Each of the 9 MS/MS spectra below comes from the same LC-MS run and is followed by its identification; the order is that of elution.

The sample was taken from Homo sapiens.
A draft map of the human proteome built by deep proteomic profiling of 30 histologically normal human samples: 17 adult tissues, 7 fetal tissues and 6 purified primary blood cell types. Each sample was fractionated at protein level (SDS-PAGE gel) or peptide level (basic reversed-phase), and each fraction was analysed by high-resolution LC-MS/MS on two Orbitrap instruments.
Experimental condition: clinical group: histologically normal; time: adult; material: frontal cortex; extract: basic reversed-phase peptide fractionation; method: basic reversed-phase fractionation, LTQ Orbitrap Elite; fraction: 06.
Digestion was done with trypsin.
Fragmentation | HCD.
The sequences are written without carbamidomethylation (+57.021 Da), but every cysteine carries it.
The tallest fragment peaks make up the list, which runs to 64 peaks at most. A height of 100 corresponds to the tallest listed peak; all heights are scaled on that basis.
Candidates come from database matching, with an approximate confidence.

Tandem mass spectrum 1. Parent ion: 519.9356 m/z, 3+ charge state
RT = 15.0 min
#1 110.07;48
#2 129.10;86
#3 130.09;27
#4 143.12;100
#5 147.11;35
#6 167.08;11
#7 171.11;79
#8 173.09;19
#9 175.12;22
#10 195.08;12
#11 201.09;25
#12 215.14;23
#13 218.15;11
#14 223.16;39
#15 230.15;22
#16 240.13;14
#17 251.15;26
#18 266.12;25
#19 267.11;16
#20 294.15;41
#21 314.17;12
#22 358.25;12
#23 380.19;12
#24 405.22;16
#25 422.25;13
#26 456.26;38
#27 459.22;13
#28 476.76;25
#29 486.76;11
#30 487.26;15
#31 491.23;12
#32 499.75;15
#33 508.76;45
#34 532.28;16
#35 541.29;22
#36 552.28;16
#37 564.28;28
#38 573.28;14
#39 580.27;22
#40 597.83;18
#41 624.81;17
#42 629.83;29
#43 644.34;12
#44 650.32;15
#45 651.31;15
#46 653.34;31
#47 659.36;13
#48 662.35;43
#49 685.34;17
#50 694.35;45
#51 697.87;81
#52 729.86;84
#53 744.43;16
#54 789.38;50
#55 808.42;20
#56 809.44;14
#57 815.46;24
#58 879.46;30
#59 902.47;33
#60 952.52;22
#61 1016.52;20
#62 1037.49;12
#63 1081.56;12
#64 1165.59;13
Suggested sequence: VAEIEHAEKEKM[Oxidation]K, confident
Precursor neutral mass: 1556.785 Da
Annotated peaks:
- y1, 147.11
- y2, 294.15
- y3, 422.25
- y6, 808.42
- y7, 879.46
- y8, 1016.52
- y8²⁺, 508.76
- y9²⁺, 573.28
- y10²⁺, 629.83
- y11²⁺, 694.35
- y12²⁺, 729.86
- b2, 171.11
- y1-H2O, 129.10
- y1-NH3, 130.09
- y2-CH4SO, 230.15
- y3-CH4SO, 358.25
- y5-NH3, 662.35
- y6-CH4SO, 744.43
- y7-CH4SO, 815.46
- y8-CH4SO, 952.52
- y8-CH4SO²⁺, 476.76
- y8-H2O²⁺, 499.75
- y9-CH4SO, 1081.56
- y9-CH4SO²⁺, 541.29
- y9-H2O²⁺, 564.28
- y10-CH4SO²⁺, 597.83
- y11-H2O²⁺, 685.34
- y12-CH4SO²⁺, 697.87
- a2, 143.12
- internal AE-CO, 173.09
- internal AE, 201.09
- internal EH, 267.11
- internal AEI, 314.17
- internal IEH, 380.19
- H immonium, 110.07

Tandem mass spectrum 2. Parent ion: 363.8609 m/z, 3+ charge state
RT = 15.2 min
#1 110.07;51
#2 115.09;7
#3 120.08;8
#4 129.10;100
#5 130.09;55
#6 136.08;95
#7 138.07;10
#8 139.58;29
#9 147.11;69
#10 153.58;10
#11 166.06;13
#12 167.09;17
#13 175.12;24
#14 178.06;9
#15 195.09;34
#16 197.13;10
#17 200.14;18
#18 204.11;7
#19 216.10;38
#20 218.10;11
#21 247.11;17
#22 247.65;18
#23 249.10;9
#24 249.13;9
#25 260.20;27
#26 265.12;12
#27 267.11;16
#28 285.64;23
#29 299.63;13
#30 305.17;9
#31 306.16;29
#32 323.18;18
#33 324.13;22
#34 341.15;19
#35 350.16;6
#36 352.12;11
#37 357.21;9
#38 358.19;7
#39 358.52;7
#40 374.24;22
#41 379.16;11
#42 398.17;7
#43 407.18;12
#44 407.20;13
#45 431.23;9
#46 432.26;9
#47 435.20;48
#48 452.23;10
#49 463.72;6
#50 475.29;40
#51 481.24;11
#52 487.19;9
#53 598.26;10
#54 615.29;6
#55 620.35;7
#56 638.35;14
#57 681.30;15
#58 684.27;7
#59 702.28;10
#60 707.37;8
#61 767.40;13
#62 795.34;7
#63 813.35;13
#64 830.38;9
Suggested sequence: KGHEYTNIK, confident
Precursor neutral mass: 1088.561 Da
Annotated peaks:
- y1, 147.11
- y2, 260.20
- y3, 374.24
- y4, 475.29
- y5, 638.35
- y6, 767.40
- y8²⁺, 481.24
- b3, 323.18
- b4, 452.23
- b5, 615.29
- b7, 830.38
- y1-H2O, 129.10
- y1-NH3, 130.09
- y3-NH3, 357.21
- y5-H2O, 620.35
- b3-H2O, 305.17
- b3-NH3, 306.16
- b3-NH3²⁺, 153.58
- b4-NH3, 435.20
- b4-NH3²⁺, 218.10
- b5-NH3, 598.26
- b5-NH3²⁺, 299.63
- b6-NH3²⁺, 350.16
- b7-NH3, 813.35
- b7-NH3²⁺, 407.18
- b8-NH3²⁺, 463.72
- parent-NH3³⁺, 358.19
- internal GH-CO, 167.09
- internal GH, 195.09
- internal TN, 216.10
- internal YT-H2O, 247.11
- internal HE-H2O, 249.10
- internal YT, 265.12
- internal HE, 267.11
- internal GHE, 324.13
- internal YTN, 379.16
- internal GHEY, 487.19
- H immonium, 110.07
- Y immonium, 136.08
- parent-NH3³⁺+i, 358.52

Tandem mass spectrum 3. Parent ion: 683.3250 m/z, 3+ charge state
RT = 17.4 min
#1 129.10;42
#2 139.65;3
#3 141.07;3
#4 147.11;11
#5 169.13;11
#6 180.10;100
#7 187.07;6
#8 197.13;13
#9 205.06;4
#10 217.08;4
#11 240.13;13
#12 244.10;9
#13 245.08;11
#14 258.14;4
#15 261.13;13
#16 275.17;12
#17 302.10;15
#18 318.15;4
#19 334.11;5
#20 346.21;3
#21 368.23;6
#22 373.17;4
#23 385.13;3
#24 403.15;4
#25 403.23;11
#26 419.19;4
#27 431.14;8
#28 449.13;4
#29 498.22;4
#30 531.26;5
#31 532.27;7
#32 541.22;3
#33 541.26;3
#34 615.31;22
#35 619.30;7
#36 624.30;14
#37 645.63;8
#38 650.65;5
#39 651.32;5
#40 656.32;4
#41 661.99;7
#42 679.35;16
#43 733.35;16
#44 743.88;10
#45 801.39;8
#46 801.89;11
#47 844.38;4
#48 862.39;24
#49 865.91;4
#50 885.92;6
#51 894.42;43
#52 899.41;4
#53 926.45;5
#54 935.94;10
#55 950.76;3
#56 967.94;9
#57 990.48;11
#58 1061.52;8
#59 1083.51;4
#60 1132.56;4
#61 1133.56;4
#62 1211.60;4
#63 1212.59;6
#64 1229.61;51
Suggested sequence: LM[Oxidation]GEDEKPAAKENSEGAGAK, confident
Precursor neutral mass: 2046.953 Da
Annotated peaks:
- y1, 147.11
- y3, 275.17
- y4, 346.21
- y5, 403.23
- y6, 532.27
- y7, 619.30
- y8, 733.35
- y9, 862.39
- y10, 990.48
- y11, 1061.52
- y11²⁺, 531.26
- y12, 1132.56
- y13, 1229.61
- y13²⁺, 615.31
- y14²⁺, 679.35
- y15²⁺, 743.88
- y16²⁺, 801.39
- y17²⁺, 865.91
- y18²⁺, 894.42
- y19²⁺, 967.94
- y19³⁺, 645.63
- b2, 261.13
- b3, 318.15
- y1-H2O, 129.10
- y3-NH3, 258.14
- y9-H2O, 844.38
- y13-H2O, 1211.60
- y13-NH3, 1212.59
- y19-CH4SO²⁺, 935.94
- b2-CH4SO, 197.13
- b5-CH4SO, 498.22
- parent-CH4SO³⁺, 661.99
- internal GE, 187.07
- internal M[Oxidation]G, 205.06
- internal SE, 217.08
- internal PAA, 240.13
- internal ED, 245.08
- internal GED, 302.10
- internal M[Oxidation]GE, 334.11
- internal KPAA, 368.23
- internal DEK, 373.17
- internal GEDE, 431.14
- internal M[Oxidation]GED, 449.13
- y16²⁺+i, 801.89
- y12+i, 1133.56

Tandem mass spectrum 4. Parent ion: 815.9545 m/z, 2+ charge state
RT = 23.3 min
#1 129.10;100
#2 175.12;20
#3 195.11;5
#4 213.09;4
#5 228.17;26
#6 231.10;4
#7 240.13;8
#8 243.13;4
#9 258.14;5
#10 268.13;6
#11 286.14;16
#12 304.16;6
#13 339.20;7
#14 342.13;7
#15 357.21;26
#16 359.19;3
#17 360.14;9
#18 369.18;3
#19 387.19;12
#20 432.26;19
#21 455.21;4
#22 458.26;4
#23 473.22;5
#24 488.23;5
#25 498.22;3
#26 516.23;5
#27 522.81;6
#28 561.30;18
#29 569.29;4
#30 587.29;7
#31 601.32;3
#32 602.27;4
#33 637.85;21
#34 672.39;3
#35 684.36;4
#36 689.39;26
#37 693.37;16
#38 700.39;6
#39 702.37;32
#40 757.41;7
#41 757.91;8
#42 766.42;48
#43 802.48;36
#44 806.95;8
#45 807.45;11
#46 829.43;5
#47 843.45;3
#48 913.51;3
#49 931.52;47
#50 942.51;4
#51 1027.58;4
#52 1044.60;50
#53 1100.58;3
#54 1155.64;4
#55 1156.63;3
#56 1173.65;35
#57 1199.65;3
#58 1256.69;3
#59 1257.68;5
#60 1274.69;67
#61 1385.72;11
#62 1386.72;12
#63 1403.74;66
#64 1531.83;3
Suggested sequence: VKETELELKEKER, confident
Precursor neutral mass: 1629.894 Da
Annotated peaks:
- y1, 175.12
- y2, 304.16
- y3, 432.26
- y4, 561.30
- y5, 689.39
- y6, 802.48
- y7, 931.52
- y8, 1044.60
- y8²⁺, 522.81
- y9, 1173.65
- y10, 1274.69
- y10²⁺, 637.85
- y11, 1403.74
- y11²⁺, 702.37
- y12, 1531.83
- y12²⁺, 766.42
- b2, 228.17
- b3, 357.21
- b4, 458.26
- b6, 700.39
- b7, 829.43
- b8, 942.51
- b10, 1199.65
- y7-H2O, 913.51
- y8-NH3, 1027.58
- y9-H2O, 1155.64
- y9-NH3, 1156.63
- y10-H2O, 1256.69
- y10-NH3, 1257.68
- y11-H2O, 1385.72
- y11-NH3, 1386.72
- y11-H2O²⁺, 693.37
- y12-H2O²⁺, 757.41
- y12-NH3²⁺, 757.91
- b3-H2O, 339.20
- b5-H2O, 569.29
- a6, 672.39
- parent-H2O²⁺, 806.95
- parent-NH3²⁺, 807.45
- internal ET-H2O, 213.09
- internal ET, 231.10
- internal KE-H2O, 240.13
- internal EL, 243.13
- internal KE, 258.14
- internal ETE-H2O, 342.13
- internal KET, 359.19
- internal ETE, 360.14
- internal EKE-H2O, 369.18
- internal EKE, 387.19
- internal ETEL, 473.22
- internal KETE, 488.23

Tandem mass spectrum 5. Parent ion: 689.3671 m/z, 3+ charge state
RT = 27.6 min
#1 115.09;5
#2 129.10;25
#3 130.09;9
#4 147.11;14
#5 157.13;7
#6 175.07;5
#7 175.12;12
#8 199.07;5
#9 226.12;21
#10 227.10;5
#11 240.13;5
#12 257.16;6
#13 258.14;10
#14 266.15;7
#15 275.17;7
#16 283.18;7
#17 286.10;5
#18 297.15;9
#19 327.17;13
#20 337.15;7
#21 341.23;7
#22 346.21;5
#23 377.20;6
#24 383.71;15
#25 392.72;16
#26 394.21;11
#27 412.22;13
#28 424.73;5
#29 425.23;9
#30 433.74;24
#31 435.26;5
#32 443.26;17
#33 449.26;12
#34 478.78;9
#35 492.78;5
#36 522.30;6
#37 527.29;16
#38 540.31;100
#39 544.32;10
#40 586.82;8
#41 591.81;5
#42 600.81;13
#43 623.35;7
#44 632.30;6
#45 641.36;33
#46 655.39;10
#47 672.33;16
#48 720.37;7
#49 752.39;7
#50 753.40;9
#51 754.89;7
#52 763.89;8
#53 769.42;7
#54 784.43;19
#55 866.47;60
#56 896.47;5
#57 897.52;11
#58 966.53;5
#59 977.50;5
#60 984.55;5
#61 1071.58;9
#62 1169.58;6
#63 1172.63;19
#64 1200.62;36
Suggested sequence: AIRGEKELSSEPQTPPAQK, confident
Precursor neutral mass: 2065.079 Da
Annotated peaks:
- y1, 147.11
- y2, 275.17
- y3, 346.21
- y4, 443.26
- y5, 540.31
- y6, 641.36
- y7, 769.42
- y8, 866.47
- y8²⁺, 433.74
- y11, 1169.58
- b3, 341.23
- b5, 527.29
- b6, 655.39
- b7, 784.43
- b7²⁺, 392.72
- b8, 897.52
- b8²⁺, 449.26
- b9, 984.55
- b9²⁺, 492.78
- b10, 1071.58
- b11, 1200.62
- b11²⁺, 600.81
- b14²⁺, 763.89
- b17²⁺, 896.47
- y1-H2O, 129.10
- y1-NH3, 130.09
- y2-H2O, 257.16
- y2-NH3, 258.14
- y6-H2O, 623.35
- y7-NH3, 752.39
- y8-H2O²⁺, 424.73
- y8-NH3²⁺, 425.23
- y9-H2O, 977.50
- b7-H2O²⁺, 383.71
- b9-H2O, 966.53
- b11-H2O²⁺, 591.81
- b14-H2O²⁺, 754.89
- a2, 157.13
- a11, 1172.63
- internal SS, 175.07
- internal PQ, 226.12
- internal EP, 227.10
- internal PPA, 266.15
- internal PAQ, 297.15
- internal PQT, 327.17
- internal PPAQ, 394.21

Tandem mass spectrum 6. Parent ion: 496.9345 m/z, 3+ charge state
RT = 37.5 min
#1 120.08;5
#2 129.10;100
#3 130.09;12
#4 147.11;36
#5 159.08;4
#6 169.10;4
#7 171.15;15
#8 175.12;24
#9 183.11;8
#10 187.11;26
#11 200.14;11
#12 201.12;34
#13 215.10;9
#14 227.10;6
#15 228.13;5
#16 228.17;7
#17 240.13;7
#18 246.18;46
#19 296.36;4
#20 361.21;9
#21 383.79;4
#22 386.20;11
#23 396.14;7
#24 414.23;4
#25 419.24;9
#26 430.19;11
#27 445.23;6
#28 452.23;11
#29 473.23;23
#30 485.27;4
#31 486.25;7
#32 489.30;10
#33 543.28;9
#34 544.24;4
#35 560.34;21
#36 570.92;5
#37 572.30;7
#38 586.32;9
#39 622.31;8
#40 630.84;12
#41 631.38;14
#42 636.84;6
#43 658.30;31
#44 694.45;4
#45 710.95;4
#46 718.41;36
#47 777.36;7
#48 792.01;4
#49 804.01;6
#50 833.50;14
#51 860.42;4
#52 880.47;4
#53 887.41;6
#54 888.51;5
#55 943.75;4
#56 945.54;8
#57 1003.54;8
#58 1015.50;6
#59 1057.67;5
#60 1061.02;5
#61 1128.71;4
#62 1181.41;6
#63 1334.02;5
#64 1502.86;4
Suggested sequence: N[Deamidated]LKEDGISAAKDVK, confident
Precursor neutral mass: 1487.782 Da
Annotated peaks:
- y1, 147.11
- y2, 246.18
- y3, 361.21
- y4, 489.30
- y5, 560.34
- y6, 631.38
- y7, 718.41
- y9, 888.51
- y10, 1003.54
- y12²⁺, 630.84
- b4, 486.25
- b6, 658.30
- b12²⁺, 622.31
- y1-H2O, 129.10
- y1-NH3, 130.09
- y2-H2O, 228.17
- a2, 201.12
- internal AAKD, 386.20
- internal AKDV, 414.23
- internal KEDG, 430.19

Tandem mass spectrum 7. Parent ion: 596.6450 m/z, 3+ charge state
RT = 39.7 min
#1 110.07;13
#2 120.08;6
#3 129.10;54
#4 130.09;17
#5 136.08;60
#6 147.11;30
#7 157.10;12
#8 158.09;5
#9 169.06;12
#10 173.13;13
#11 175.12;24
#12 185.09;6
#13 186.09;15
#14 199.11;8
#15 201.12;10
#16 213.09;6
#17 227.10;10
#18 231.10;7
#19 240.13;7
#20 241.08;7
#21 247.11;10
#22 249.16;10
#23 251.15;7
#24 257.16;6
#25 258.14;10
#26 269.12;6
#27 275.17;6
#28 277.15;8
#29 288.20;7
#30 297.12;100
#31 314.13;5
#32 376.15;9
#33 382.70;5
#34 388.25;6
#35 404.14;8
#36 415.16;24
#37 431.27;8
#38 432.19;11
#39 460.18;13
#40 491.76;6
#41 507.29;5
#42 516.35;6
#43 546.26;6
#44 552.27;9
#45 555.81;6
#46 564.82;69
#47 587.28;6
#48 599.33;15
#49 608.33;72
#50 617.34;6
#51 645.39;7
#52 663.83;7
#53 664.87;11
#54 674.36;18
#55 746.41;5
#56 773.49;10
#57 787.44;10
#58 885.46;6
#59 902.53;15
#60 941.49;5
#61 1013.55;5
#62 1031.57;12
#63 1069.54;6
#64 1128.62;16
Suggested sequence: [Gln->pyro-Glu]-QGQYLSPEEKEKLQK, confident
Precursor neutral mass: 1786.913 Da
Annotated peaks:
- y1, 147.11
- y2, 275.17
- y3, 388.25
- y4, 516.35
- y5, 645.39
- y6, 773.49
- y7, 902.53
- y8, 1031.57
- y9, 1128.62
- y9²⁺, 564.82
- y10²⁺, 608.33
- y11²⁺, 664.87
- y12²⁺, 746.41
- b2, 169.06
- b3, 297.12
- b4, 460.18
- y1-H2O, 129.10
- y1-NH3, 130.09
- y2-H2O, 257.16
- y2-NH3, 258.14
- y8-H2O, 1013.55
- y8-H2O²⁺, 507.29
- y9-H2O²⁺, 555.81
- y10-H2O²⁺, 599.33
- a3, 269.12
- a4, 432.19
- internal SP-CO, 157.10
- internal GQ-CO, 158.09
- internal LS-CO, 173.13
- internal SP, 185.09
- internal GQ, 186.09
- internal PE-CO, 199.11
- internal LS, 201.12
- internal PE, 227.10
- internal YL-CO, 249.16
- internal YL, 277.15
- internal SPE, 314.13
- Y immonium, 136.08

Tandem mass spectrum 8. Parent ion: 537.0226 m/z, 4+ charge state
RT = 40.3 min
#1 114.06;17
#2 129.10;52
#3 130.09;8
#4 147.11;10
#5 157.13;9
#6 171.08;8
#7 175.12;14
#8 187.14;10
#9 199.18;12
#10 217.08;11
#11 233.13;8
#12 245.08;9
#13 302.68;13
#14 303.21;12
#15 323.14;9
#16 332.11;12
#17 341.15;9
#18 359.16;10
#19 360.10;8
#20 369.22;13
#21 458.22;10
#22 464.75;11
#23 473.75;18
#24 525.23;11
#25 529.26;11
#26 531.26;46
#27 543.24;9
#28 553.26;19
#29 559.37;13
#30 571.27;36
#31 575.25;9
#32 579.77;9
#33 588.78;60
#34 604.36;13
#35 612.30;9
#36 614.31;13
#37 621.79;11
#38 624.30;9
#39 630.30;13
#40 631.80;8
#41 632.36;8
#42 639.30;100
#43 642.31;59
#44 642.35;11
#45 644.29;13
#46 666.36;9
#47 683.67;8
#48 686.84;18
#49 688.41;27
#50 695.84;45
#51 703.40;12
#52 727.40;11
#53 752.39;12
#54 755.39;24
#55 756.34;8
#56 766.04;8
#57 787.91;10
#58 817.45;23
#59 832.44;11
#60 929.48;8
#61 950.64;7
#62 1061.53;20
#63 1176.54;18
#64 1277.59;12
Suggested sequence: [Acetyl]-ADDKVAILTDDEEEQKRK, confident
Precursor neutral mass: 2144.061 Da
Annotated peaks:
- y1, 147.11
- y2, 303.21
- y4, 559.37
- y5, 688.41
- y6, 817.45
- y7²⁺, 473.75
- y8, 1061.53
- y8²⁺, 531.26
- y9, 1176.54
- y9²⁺, 588.78
- y10, 1277.59
- y10²⁺, 639.30
- y11²⁺, 695.84
- y12²⁺, 752.39
- y13²⁺, 787.91
- b1, 114.06
- b5, 571.27
- b6, 642.31
- b7, 755.39
- y1-H2O, 129.10
- y1-NH3, 130.09
- y7-NH3, 929.48
- y7-H2O²⁺, 464.75
- y9-H2O²⁺, 579.77
- y10-H2O²⁺, 630.30
- y11-H2O²⁺, 686.84
- b5-H2O, 553.26
- b6-H2O, 624.30
- a6, 614.31
- a7, 727.40
- internal TD, 217.08
- internal DE, 245.08
- internal TDD, 332.11
- internal DDK, 359.16
- internal DDE, 360.10
- internal DDKV, 458.22

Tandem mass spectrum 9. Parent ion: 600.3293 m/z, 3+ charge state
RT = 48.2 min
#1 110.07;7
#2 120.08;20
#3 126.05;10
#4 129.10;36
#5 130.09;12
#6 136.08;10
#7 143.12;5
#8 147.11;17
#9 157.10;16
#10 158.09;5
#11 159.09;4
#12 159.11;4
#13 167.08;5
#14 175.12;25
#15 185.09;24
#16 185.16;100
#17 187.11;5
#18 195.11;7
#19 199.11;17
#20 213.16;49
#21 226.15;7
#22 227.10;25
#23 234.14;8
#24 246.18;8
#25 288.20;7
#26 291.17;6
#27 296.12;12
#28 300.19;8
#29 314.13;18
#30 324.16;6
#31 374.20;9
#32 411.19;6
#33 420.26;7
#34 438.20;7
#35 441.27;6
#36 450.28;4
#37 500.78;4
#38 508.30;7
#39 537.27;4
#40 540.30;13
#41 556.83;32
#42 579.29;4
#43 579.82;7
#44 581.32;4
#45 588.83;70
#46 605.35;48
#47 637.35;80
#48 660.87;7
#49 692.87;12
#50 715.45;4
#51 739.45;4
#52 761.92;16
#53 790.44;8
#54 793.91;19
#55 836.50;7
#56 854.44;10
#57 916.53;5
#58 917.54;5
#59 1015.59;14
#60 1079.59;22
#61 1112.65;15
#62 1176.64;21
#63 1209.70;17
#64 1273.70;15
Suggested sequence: LVSPEPPPKGFLVM[Oxidation]GSK, confident
Precursor neutral mass: 1797.966 Da
Annotated peaks:
- y1, 147.11
- y2, 234.14
- y3, 291.17
- y4, 438.20
- y5, 537.27
- y8, 854.44
- y10, 1079.59
- y10²⁺, 540.30
- y11, 1176.64
- y11²⁺, 588.83
- y12, 1273.70
- y12²⁺, 637.35
- y15²⁺, 793.91
- b2, 213.16
- b3, 300.19
- y1-H2O, 129.10
- y1-NH3, 130.09
- y4-CH4SO, 374.20
- y8-CH4SO, 790.44
- y10-CH4SO, 1015.59
- y10-CH4SO²⁺, 508.30
- y11-CH4SO, 1112.65
- y11-CH4SO²⁺, 556.83
- y11-H2O²⁺, 579.82
- y12-CH4SO, 1209.70
- y12-CH4SO²⁺, 605.35
- y13-H2O²⁺, 692.87
- y15-CH4SO²⁺, 761.92
- a2, 185.16
- internal SP-CO, 157.10
- internal VS-CO, 159.11
- internal SP-H2O, 167.08
- internal SP, 185.09
- internal VS, 187.11
- internal PP, 195.11
- internal PE-CO, 199.11
- internal PK, 226.15
- internal PE, 227.10
- internal SPE-H2O, 296.12
- internal SPE, 314.13
- internal PEP, 324.16
- internal SPEP, 411.19
- internal PPPK, 420.26
- F immonium, 120.08